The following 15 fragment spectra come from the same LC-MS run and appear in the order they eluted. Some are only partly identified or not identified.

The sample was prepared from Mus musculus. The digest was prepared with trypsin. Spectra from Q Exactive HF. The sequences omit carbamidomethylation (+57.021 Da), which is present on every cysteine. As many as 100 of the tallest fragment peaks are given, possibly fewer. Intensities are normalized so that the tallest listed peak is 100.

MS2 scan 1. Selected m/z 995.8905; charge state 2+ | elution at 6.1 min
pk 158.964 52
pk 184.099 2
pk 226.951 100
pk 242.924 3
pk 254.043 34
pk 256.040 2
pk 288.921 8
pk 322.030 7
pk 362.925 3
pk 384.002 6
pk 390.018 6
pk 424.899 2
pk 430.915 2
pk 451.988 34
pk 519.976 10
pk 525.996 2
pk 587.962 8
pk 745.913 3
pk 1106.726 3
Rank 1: unassigned

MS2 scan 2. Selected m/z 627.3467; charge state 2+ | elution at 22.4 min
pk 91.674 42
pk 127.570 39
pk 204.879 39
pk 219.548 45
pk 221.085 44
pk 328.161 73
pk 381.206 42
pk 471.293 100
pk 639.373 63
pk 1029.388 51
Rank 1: AAGGAVSTPAPGK(ac)K [50%]; else AAGGAVSTPAPGKK(ac) [10%]
These differ only in where the modification sits.
Peak labels (best match): 471.293 [y4+], 328.161 [b5+], 639.373 [y6+]

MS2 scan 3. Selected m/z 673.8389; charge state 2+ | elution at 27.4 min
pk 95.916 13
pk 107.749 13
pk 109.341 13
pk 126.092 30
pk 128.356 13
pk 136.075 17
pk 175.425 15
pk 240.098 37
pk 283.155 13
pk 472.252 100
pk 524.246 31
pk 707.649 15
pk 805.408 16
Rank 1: EQGNIYK(ac)PNNK [60%]
Peak labels: 472.252 [y4+], 240.098 [b2-H2O+], 524.246 [b5-H2O+], 126.092 [imm. K(ac)-NH3], 136.075 [imm. Y], 805.408 [y6+]

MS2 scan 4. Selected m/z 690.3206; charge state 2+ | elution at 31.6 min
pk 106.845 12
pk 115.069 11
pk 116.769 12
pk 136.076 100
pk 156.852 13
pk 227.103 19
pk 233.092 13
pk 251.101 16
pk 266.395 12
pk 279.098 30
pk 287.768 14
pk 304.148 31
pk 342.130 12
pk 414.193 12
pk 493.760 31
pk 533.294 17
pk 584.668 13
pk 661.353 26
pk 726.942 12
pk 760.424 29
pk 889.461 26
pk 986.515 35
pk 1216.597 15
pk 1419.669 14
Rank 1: YDDPEVQK(ac)DTK [55%]; else YDDPEVQKDTK(ac) [40%]
These differ only in where the modification sits.
Protein: Stress-70 protein, mitochondrial (Hspa9, P38647)
Location: 128-138
Peak labels (best match): 136.076 [imm. Y], 986.515 [y8+], 493.760 [y8++], 279.098 [b2+], 760.424 [y6+], 661.353 [y5+], 889.461 [y7+], 227.103 [int PE], 533.294 [y4+], 251.101 [a2+], 342.130 [int DPE]

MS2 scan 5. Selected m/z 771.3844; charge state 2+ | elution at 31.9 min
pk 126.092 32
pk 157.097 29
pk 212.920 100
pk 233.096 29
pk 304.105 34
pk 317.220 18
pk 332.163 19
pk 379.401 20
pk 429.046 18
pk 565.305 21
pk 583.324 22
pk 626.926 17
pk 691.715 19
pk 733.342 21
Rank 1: TMVVHEK(ac)QDDLGK [50%]
Peak labels: 126.092 [imm. K(ac)-NH3], 233.096 [b2+], 332.163 [b3+], 317.220 [y3+]

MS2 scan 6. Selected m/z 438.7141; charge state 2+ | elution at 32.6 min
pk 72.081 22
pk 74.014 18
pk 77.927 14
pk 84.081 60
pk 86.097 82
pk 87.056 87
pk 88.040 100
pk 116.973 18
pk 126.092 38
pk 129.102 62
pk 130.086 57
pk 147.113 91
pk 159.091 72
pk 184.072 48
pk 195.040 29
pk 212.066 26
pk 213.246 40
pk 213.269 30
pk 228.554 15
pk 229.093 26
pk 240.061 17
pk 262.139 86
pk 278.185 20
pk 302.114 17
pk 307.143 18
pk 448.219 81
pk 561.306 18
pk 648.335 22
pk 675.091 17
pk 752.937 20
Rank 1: NNSLWDK [90%]
Protein: Long-chain-fatty-acid--CoA ligase 1 (Acsl1, P41216)
Location: 409-415
Order taken from the database: none
Peak labels: 88.040 [imm. D], 147.113 [y1+], 87.056 [a1+], 262.139 [y2+], 86.097 [imm. L/I], 448.219 [y3+], 159.091 [imm. W], 129.102 [y1-H2O+], 84.081 [imm. K-NH3], 130.086 [y1-NH3+], 212.066 [b2-NH3+], 229.093 [b2+], 648.335 [y5+], 561.306 [y4+], 302.114 [int WD]

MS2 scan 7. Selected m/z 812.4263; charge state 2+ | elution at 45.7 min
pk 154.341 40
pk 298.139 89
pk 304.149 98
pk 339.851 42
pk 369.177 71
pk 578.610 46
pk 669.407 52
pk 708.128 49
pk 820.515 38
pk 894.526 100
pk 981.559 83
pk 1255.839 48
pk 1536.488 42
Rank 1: (ac)-ATTAQQSPQPVAGK(ac)R [60%]
Peak labels: 894.526 [y8+], 298.139 [b3-H2O+], 981.559 [y9+], 369.177 [b4-H2O+], 669.407 [y6+]

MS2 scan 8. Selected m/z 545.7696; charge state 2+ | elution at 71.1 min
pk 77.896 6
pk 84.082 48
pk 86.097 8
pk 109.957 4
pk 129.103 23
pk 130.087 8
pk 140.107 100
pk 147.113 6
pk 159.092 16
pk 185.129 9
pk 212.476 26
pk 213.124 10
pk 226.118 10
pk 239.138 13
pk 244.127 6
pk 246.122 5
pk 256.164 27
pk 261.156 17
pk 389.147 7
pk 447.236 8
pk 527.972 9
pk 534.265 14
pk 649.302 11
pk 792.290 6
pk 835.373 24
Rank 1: no confident match

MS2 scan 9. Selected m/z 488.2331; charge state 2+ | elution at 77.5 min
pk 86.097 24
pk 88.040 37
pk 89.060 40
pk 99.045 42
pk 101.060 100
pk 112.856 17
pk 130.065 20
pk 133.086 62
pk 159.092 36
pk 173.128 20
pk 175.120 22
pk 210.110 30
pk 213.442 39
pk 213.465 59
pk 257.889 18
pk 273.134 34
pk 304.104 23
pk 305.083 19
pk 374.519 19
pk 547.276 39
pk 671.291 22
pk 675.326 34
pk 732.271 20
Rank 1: no peptide assigned

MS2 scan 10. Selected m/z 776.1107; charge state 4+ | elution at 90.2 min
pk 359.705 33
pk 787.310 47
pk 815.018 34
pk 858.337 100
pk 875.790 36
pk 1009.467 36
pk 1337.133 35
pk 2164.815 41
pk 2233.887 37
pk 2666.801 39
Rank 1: GHEGPVWQVAWAHPMYGNILASCSYDR [60%]
Peak labels: 858.337 [y7+], 787.310 [y6+], 1009.467 [b18++]

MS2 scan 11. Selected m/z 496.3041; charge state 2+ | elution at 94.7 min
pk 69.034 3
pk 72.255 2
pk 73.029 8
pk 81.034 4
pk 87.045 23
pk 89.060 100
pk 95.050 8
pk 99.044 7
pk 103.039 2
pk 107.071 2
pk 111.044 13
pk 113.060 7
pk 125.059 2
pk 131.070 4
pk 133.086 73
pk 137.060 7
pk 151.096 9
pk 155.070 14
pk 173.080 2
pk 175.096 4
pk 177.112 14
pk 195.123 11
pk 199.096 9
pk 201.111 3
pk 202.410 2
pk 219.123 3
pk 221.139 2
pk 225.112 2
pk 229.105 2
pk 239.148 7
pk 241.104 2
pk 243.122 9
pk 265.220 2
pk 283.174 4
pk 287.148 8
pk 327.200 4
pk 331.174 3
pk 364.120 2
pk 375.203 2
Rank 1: no peptide assigned

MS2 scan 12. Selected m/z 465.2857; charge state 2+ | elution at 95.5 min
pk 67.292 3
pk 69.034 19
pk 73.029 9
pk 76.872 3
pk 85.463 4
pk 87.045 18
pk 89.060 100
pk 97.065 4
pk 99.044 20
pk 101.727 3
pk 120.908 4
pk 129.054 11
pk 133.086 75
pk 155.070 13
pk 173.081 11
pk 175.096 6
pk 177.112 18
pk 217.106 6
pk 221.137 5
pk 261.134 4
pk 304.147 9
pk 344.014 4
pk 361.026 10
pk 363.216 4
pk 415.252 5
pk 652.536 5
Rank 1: none found

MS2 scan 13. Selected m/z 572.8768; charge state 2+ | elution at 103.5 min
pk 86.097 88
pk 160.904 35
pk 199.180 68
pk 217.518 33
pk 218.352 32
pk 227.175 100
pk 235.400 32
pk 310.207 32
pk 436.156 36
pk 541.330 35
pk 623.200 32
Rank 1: unidentified

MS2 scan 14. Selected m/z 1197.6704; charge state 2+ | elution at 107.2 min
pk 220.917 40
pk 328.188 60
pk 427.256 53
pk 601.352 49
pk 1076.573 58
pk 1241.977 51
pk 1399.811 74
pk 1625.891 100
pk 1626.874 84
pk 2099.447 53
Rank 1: IAIELLDVRAFCSNIPHLKGK [60%]
Peak labels: 1626.874 [y14+], 328.188 [int LDV], 427.256 [b4+]

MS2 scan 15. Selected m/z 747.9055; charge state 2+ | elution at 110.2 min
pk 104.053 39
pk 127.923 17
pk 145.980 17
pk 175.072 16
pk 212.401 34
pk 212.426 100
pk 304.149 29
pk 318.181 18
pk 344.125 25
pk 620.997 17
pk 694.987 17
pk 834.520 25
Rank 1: DPMFK(ac)LVAQLYK [55%]
Peak labels: 104.053 [imm. M], 834.520 [y7+], 344.125 [b3+]